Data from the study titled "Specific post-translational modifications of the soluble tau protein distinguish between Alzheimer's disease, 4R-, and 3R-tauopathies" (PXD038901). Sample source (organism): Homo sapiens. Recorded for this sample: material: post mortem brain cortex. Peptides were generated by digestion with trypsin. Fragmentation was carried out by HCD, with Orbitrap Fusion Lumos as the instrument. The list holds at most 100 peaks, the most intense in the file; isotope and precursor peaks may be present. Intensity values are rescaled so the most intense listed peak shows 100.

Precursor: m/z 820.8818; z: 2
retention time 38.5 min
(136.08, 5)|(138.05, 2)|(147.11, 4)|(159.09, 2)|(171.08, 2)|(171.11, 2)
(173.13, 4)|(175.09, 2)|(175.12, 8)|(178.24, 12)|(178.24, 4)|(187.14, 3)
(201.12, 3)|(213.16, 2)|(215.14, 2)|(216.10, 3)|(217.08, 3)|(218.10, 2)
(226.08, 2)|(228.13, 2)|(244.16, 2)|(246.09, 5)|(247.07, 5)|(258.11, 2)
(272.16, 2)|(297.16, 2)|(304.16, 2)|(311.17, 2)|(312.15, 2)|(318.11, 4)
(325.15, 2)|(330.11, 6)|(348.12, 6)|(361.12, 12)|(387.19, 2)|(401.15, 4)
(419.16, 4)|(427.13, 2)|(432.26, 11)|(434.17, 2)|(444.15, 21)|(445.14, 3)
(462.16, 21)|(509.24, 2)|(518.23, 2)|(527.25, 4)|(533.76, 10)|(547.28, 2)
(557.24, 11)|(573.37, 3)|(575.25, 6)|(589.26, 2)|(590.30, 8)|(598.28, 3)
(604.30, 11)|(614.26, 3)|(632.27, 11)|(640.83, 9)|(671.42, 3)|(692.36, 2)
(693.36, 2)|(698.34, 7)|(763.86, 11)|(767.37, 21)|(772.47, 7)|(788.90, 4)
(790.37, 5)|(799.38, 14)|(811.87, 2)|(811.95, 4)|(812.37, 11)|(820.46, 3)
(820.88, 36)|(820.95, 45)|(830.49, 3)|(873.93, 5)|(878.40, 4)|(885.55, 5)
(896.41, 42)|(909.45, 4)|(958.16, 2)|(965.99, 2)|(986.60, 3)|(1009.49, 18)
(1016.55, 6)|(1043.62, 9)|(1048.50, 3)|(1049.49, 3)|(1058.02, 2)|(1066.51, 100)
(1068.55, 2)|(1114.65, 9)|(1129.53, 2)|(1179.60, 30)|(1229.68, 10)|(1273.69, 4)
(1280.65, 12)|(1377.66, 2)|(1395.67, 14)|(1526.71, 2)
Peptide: (+43.01)-AMDTLGIEYGDKER
Est. probability: 0.85
Calculated mass: 1639.7512 Da
Error: -1.3 ppm
Share of listed intensity explained: 67%
Bonds covered: 13 of 13
From protein: Guanine nucleotide-binding protein G(o) subunit alpha (GNAO1, P09471)
Protein positions: 87-100
Species: Homo sapiens
Explained peaks: 1066.51 (y(9)); 896.41 (y(7)); 820.88 (prec++); 1179.60 (y(10)); 462.16 (b(4)); 767.37 (y(6)); 444.15 (b(4)-H2O); 1009.49 (y(8)); 1395.67 (y(12)); 1280.65 (y(11)); 361.12 (b(3)); 604.30 (y(5)); 557.24 (b(5)-H2O); 632.27 (b(6)); 812.37 (prec-NH3++); 432.26 (y(3)); 763.86 (y(13)++); 533.76 (y(9)++); 640.83 (y(11)++); 590.30 (y(10)++); 175.12 (y(1)); 698.34 (y(12)++); 575.25 (b(5)); 348.12 (int. MDT); 330.11 (int. MDT-H2O); 247.07 (int. MD); 136.08 (imm. Y); 246.09 (b(2)); 878.40 (y(7)-H2O); 1049.49 (y(9)-NH3); 217.08 (int. DT); 187.14 (int. TL-CO); 614.26 (b(6)-H2O); 1048.50 (y(9)-H2O); 272.16 (int. TLG); 215.14 (int. TL); 811.87 (prec-H2O++); 387.19 (int. DTLG); 434.17 (a(4)); 171.11 (int. LG); 1377.66 (y(12)-H2O); 218.10 (a(2)); 304.16 (y(2)); 547.28 (y(4)); 1526.71 (y(13))